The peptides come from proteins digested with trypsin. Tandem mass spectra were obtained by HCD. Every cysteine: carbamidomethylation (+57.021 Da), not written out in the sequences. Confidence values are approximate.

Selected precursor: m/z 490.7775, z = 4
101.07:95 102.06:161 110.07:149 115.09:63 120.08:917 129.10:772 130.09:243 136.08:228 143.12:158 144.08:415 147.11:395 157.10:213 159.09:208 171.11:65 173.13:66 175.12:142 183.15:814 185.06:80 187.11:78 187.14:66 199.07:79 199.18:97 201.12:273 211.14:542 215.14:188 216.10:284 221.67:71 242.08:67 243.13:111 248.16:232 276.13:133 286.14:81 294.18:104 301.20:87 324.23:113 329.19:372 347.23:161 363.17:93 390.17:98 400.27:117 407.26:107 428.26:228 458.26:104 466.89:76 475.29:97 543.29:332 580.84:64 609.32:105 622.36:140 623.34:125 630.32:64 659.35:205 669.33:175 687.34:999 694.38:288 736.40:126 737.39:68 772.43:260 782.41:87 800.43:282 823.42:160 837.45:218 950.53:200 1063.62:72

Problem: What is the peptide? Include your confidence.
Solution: RTAVDSGIPLLTNFQVTK
How sure: 99%

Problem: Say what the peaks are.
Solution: [(101.07, "Imm-Q"), (120.08, "Imm-F"), (129.10, "y1-H2O+"), (130.09, "y1-NH3+"), (143.12, "internal AV-CO"), (147.11, "y1+"), (171.11, "internal AV"), (173.13, "internal VT-CO"), (183.15, "internal IP-CO"), (187.14, "internal LT-CO"), (201.12, "internal VT"), (211.14, "internal IP"), (215.14, "internal LT"), (216.10, "internal TN"), (248.16, "y2+"), (276.13, "internal FQ"), (286.14, "internal AVD"), (301.20, "a3+"), (324.23, "internal IPL"), (329.19, "b3+"), (347.23, "y3+"), (363.17, "internal TNF"), (400.27, "a4+"), (428.26, "b4+"), (458.26, "y4-NH3+"), (475.29, "y4+"), (543.29, "b5+"), (580.84, "y10++"), (622.36, "y5+"), (630.32, "b6+"), (659.35, "a7+"), (669.33, "b7-H2O+"), (687.34, "b7+"), (736.40, "y6+"), (772.43, "a8+"), (782.41, "b8-H2O+"), (800.43, "b8+"), (837.45, "y7+"), (950.53, "y8+"), (1063.62, "y9+")]

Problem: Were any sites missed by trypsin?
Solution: Cleavage did not occur after R1; the total is 1.

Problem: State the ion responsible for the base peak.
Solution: What appears at m/z 687.34 is b7+, namely the first 7 residues (RTAVDSG), charge 1+.

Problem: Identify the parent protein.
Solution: Carbamoyl-phosphate synthase [ammonia], mitochondrial (CPS1, P31327), residues 1454 to 1471.

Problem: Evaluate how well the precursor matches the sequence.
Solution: Against the calculated m/z of 490.7770, the error is +1.0 ppm.